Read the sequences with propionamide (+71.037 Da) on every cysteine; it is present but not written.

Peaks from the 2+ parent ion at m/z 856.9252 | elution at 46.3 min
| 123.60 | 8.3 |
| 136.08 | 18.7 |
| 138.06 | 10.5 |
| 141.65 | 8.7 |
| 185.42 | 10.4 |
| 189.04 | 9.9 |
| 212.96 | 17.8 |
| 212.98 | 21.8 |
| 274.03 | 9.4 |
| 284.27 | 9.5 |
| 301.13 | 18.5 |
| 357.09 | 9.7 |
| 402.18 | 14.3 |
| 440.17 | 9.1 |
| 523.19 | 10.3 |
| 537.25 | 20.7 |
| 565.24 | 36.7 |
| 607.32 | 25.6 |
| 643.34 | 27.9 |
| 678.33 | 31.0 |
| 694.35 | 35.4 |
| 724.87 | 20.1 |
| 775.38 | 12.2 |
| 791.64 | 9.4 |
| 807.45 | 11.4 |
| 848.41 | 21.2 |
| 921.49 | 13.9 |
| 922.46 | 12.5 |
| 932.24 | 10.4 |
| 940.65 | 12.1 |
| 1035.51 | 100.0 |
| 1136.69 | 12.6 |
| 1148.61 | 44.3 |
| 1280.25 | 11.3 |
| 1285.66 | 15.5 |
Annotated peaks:
  136.08 imm. Y
  301.13 int. YH
  402.18 int. TYH
  537.25 a4
  565.24 b4
  607.32 y5
  643.34 y11^2+
  678.33 b5
  694.35 y6
  724.87 y12^2+
  775.38 y13^2+
  807.45 y7
  848.41 p-NH3^2+
  921.49 y8
  1035.51 y9
  1148.61 y10
  1285.66 y11
Potential peptides:
1) YTYHINNISPSFTR [99%]
Mass error: +2.4 ppm
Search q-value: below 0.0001
Order not fixed by the main ion series: P10-R14

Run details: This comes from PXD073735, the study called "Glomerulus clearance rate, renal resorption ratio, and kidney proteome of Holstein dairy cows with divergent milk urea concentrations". Source species: Bos taurus. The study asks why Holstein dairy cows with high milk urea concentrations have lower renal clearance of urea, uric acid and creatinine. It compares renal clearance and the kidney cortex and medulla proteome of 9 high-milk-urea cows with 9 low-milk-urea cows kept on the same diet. Conditions of this sample: strain: German Holstein; material: kidney cortex and medulla; medium: total mixed ration, 15% crude protein. The protease used was trypsin. The experiment used Q Exactive HF as its mass spectrometer.